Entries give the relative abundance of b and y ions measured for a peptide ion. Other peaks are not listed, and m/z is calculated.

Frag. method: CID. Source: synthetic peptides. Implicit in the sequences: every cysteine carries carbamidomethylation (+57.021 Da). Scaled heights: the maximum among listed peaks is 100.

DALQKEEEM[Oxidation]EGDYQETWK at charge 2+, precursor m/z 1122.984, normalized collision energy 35
333.19;5 <y(2)>
428.21;6 <b(4)>
434.24;16 <y(3)>
556.31;4 <b(5)>
563.28;13 <y(4)>
578.25;1 <y(9)++>
610.26;1 <b(10)++>
651.77;2 <y(10)++>
685.35;21 <b(6)>
691.34;13 <y(5)>
696.29;1 <b(12)++>
716.29;1 <y(11)++>
780.81;1 <y(12)++>
814.39;19 <b(7)>
841.85;1 <b(14)++>
845.33;2 <y(13)++>
854.40;100 <y(6)>
906.37;2 <b(15)++>
909.38;35 <y(14)++>
943.44;35 <b(8)>
969.43;17 <y(7)>
973.41;15 <y(15)++>
1026.45;65 <y(8)>
1029.95;25 <y(16)++>
1049.93;6 <b(17)++>
1065.47;91 <y(17)++>
1155.50;36 <y(9)>
1219.51;22 <b(10)>
1276.54;8 <b(11)>
1302.53;41 <y(10)>
1391.56;51 <b(12)>
1431.57;23 <y(11)>
1554.63;9 <b(13)>
1560.62;29 <y(12)>
1682.69;8 <b(14)>
1689.66;26 <y(13)>
1811.73;11 <b(15)>
1817.75;10 <y(14)>
1912.78;5 <b(16)>
1945.81;1 <y(15)>

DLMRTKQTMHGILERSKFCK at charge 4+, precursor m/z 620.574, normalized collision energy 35
194.77;2 <y(4)+++>
229.12;7 <b(2)>
249.14;1 <b(6)+++>
275.82;2 <y(6)+++>
307.14;4 <y(2)>
309.16;1 <b(5)++>
325.51;2 <b(8)+++>
335.17;1 <y(5)++>
360.16;3 <b(3)>
369.19;1 <b(9)+++>
373.20;3 <b(6)++>
394.22;4 <y(9)+++>
413.22;11 <y(6)++>
413.23;11 <y(10)+++>
433.88;1 <b(11)+++>
437.23;13 <b(7)++>
454.21;12 <y(3)>
458.92;17 <y(11)+++>
477.74;5 <y(7)++>
502.60;7 <y(12)+++>
516.26;17 <b(4)>
534.29;12 <y(8)++>
536.28;9 <y(13)+++>
552.28;13 <b(14)+++>
553.28;19 <b(9)++>
578.96;7 <y(14)+++>
590.83;22 <y(9)++>
604.32;42 <b(15)+++>
621.81;1 <b(10)++>
633.33;3 <b(16)+++>
650.32;10 <b(11)++>
655.34;14 <y(16)+++>
669.34;17 <y(5)>
676.03;10 <b(17)+++>
687.87;78 <y(11)++>
707.38;32 <y(17)+++>
725.05;30 <b(18)+++>
745.40;100 <b(6)>
751.06;72 <y(18)+++>
753.39;16 <y(12)++>
763.40;10 <b(13)++>
778.39;58 <b(19)+++>
788.75;9 <y(19)+++>
803.91;39 <y(13)++>
825.44;10 <y(6)>
827.92;12 <b(14)++>
867.94;7 <y(14)++>
873.46;13 <b(7)>
949.49;1 <b(16)++>
954.48;6 <y(7)>
974.51;4 <b(8)>
982.51;2 <y(16)++>
1013.54;2 <b(17)++>
1060.56;1 <y(17)++>
1067.57;2 <y(8)>
1087.07;1 <b(18)++>
1105.55;6 <b(9)>
1180.65;1 <y(9)>
1182.63;1 <y(19)++>
1237.67;1 <y(10)>
1299.63;1 <b(11)>

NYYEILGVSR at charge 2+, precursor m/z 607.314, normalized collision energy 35
175.12;1 <y(1)>
262.15;21 <y(2)>
278.11;20 <b(2)>
361.22;10 <y(3)>
387.23;1 <y(7)++>
418.24;80 <y(4)>
441.18;21 <b(3)>
468.76;3 <y(8)++>
531.32;34 <y(5)>
550.29;5 <y(9)++>
570.22;18 <b(4)>
644.41;23 <y(6)>
683.30;22 <b(5)>
773.45;41 <y(7)>
796.39;45 <b(6)>
853.41;6 <b(7)>
936.51;100 <y(8)>
952.48;22 <b(8)>
1039.51;5 <b(9)>
1099.58;1 <y(9)>

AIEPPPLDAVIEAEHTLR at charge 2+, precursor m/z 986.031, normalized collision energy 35
314.17;1 <b(3)>
389.25;1 <y(3)>
411.22;1 <b(4)>
508.28;1 <b(5)>
526.31;2 <y(4)>
534.30;1 <y(9)++>
605.33;2 <b(6)>
627.33;2 <y(11)++>
655.35;2 <y(5)>
718.41;1 <b(7)>
726.39;6 <y(6)>
732.40;2 <y(13)++>
780.92;8 <y(14)++>
791.91;2 <b(15)++>
829.45;100 <y(15)++>
833.44;1 <b(8)>
842.43;2 <b(16)++>
855.43;8 <y(7)>
893.97;4 <y(16)++>
904.48;2 <b(9)>
950.51;4 <y(17)++>
968.52;20 <y(8)>
1003.55;1 <b(10)>
1067.58;2 <y(9)>
1116.63;2 <b(11)>
1138.62;5 <y(10)>
1245.67;1 <b(12)>
1253.65;2 <y(11)>
1316.71;1 <b(13)>
1366.73;1 <y(12)>
1445.75;2 <b(14)>
1463.79;2 <y(13)>
1560.84;3 <y(14)>
1582.81;1 <b(15)>
1657.89;2 <y(15)>
1683.86;1 <b(16)>
1786.93;1 <y(16)>
1796.94;2 <b(17)>

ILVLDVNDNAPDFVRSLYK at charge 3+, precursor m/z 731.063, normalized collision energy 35
227.18;10 <b(2)>
310.18;1 <y(2)>
326.24;10 <b(3)>
333.70;1 <y(5)++>
383.23;1 <y(6)++>
423.26;1 <y(3)>
439.33;3 <b(4)>
456.77;1 <y(7)++>
510.29;1 <y(4)>
514.28;1 <y(8)++>
554.35;4 <b(5)>
562.81;5 <y(9)++>
598.33;2 <y(10)++>
653.42;3 <b(6)>
666.39;1 <y(5)>
712.86;7 <y(12)++>
765.46;1 <y(6)>
767.47;1 <b(7)>
769.88;28 <y(13)++>
819.42;30 <y(14)++>
841.45;1 <b(15)++>
876.93;100 <y(15)++>
882.49;1 <b(8)>
912.53;1 <y(7)>
941.51;1 <b(17)++>
996.54;1 <b(9)>
1027.56;1 <y(8)>
1039.55;12 <y(18)++>
1067.57;1 <b(10)>
1124.61;1 <y(9)>
1164.63;1 <b(11)>
1195.65;1 <y(10)>
1279.65;1 <b(12)>
1309.69;1 <y(11)>
1424.72;1 <y(12)>
1426.72;1 <b(13)>

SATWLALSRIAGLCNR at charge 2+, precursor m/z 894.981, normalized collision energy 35
260.12;3 <b(3)>
289.16;5 <y(2)>
446.20;6 <b(4)>
449.19;14 <y(3)>
480.26;6 <y(8)++>
523.78;12 <y(9)++>
550.32;1 <b(10)++>
559.29;8 <b(5)>
562.28;11 <y(4)>
580.32;6 <y(10)++>
614.35;1 <b(12)++>
615.84;9 <y(11)++>
619.30;60 <y(5)>
630.32;11 <b(6)>
672.38;13 <y(12)++>
690.34;69 <y(6)>
743.41;7 <b(7)>
750.90;4 <b(14)++>
765.42;24 <y(13)++>
803.42;77 <y(7)>
807.92;3 <b(15)++>
815.95;14 <y(14)++>
830.44;5 <b(8)>
851.46;12 <y(15)++>
959.52;5 <y(8)>
986.54;77 <b(9)>
1046.55;5 <y(9)>
1099.63;46 <b(10)>
1159.64;3 <y(10)>
1170.66;100 <b(11)>
1227.68;18 <b(12)>
1230.67;6 <y(11)>
1340.77;40 <b(13)>
1343.76;2 <y(12)>
1500.80;12 <b(14)>
1529.84;1 <y(13)>
1614.84;35 <b(15)>

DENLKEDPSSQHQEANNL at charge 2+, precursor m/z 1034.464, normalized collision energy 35
359.12;5 <b(3)>
360.19;1 <y(3)>
431.22;1 <y(4)>
472.20;7 <b(4)>
520.74;1 <y(9)++>
558.25;1 <b(10)++>
560.27;1 <y(5)>
564.26;1 <y(10)++>
600.30;5 <b(5)>
622.28;1 <b(11)++>
670.30;2 <y(12)++>
688.33;4 <y(6)>
729.34;13 <b(6)>
754.83;2 <b(13)++>
798.87;4 <y(14)++>
819.36;6 <b(14)++>
825.38;14 <y(7)>
844.37;91 <b(7)>
854.87;12 <b(15)++>
855.41;12 <y(15)++>
911.90;23 <b(16)++>
912.43;23 <y(16)++>
941.42;1 <b(8)>
953.44;2 <y(8)>
968.92;25 <b(17)++>
976.95;18 <y(17)++>
1028.45;1 <b(9)>
1040.48;1 <y(9)>
1115.49;3 <b(10)>
1127.51;2 <y(10)>
1224.56;100 <y(11)>
1243.54;8 <b(11)>
1339.59;13 <y(12)>
1380.60;12 <b(12)>
1468.63;9 <y(13)>
1508.66;7 <b(13)>
1596.72;3 <y(14)>
1637.70;3 <b(14)>
1708.74;2 <b(15)>
1709.81;1 <y(15)>
1822.78;1 <b(16)>
1823.85;1 <y(16)>

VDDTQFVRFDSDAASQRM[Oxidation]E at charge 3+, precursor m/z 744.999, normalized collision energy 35
215.10;1 <b(2)>
226.10;1 <y(3)++>
290.13;1 <y(4)++>
295.10;5 <y(2)>
330.13;3 <b(3)>
333.65;3 <y(5)++>
369.17;4 <y(6)++>
404.68;3 <y(7)++>
431.18;5 <b(4)>
451.20;21 <y(3)>
462.20;2 <y(8)++>
481.24;6 <b(8)++>
505.71;5 <y(9)++>
554.77;3 <b(9)++>
559.24;9 <b(5)>
563.23;3 <y(10)++>
579.26;27 <y(4)>
612.29;22 <b(10)++>
636.76;5 <y(11)++>
655.80;14 <b(11)++>
666.29;100 <y(5)>
706.30;18 <b(6)>
713.32;22 <b(12)++>
714.81;20 <y(12)++>
737.32;19 <y(6)>
748.84;4 <b(13)++>
764.35;14 <y(13)++>
784.35;75 <b(14)++>
805.37;16 <b(7)>
808.36;20 <y(7)>
827.87;26 <b(15)++>
837.88;45 <y(14)++>
891.90;28 <b(16)++>
901.91;22 <y(15)++>
923.39;12 <y(8)>
952.43;10 <y(16)++>
961.47;17 <b(8)>
969.95;53 <b(17)++>
1009.95;63 <y(17)++>
1010.42;63 <y(9)>
1043.47;35 <b(18)++>
1067.46;16 <y(18)++>
1108.54;3 <b(9)>
1125.45;3 <y(10)>
1223.57;6 <b(10)>
1272.52;2 <y(11)>
1310.60;2 <b(11)>
1425.63;3 <b(12)>
1428.62;1 <y(12)>
1496.67;2 <b(13)>
1567.70;1 <b(14)>
1654.73;1 <b(15)>

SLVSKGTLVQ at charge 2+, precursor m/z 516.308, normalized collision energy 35
147.08;5 <y(1)>
201.12;28 <b(2)>
246.14;13 <y(2)>
258.16;1 <b(5)++>
286.67;1 <b(6)++>
300.19;17 <b(3)>
323.20;1 <y(6)++>
337.20;1 <b(7)++>
359.23;8 <y(3)>
387.22;7 <b(4)>
393.74;1 <b(8)++>
416.25;33 <y(8)++>
443.27;7 <b(9)++>
460.28;2 <y(4)>
572.34;2 <b(6)>
645.39;7 <y(6)>
673.39;13 <b(7)>
732.43;50 <y(7)>
786.47;25 <b(8)>
831.49;82 <y(8)>
885.54;100 <b(9)>

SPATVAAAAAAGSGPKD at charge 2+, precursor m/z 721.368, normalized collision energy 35
256.13;3 <b(3)>
262.14;2 <y(2)>
357.18;8 <b(4)>
359.19;12 <y(3)>
387.19;1 <y(9)++>
416.21;36 <y(4)>
456.25;17 <b(5)>
458.23;1 <y(11)++>
503.25;31 <y(5)>
527.28;23 <b(6)>
543.28;2 <y(13)++>
560.27;83 <y(6)>
598.32;29 <b(7)>
629.33;2 <y(15)++>
631.30;70 <y(7)>
654.85;20 <b(16)++>
669.36;41 <b(8)>
702.34;81 <y(8)>
740.39;35 <b(9)>
773.38;82 <y(9)>
811.43;52 <b(10)>
844.42;80 <y(10)>
882.47;63 <b(11)>
915.45;77 <y(11)>
939.49;23 <b(12)>
986.49;100 <y(12)>
1026.52;25 <b(13)>
1083.54;8 <b(14)>
1085.56;20 <y(13)>
1180.60;2 <b(15)>
1186.61;8 <y(14)>
1257.64;3 <y(15)>
1308.69;1 <b(16)>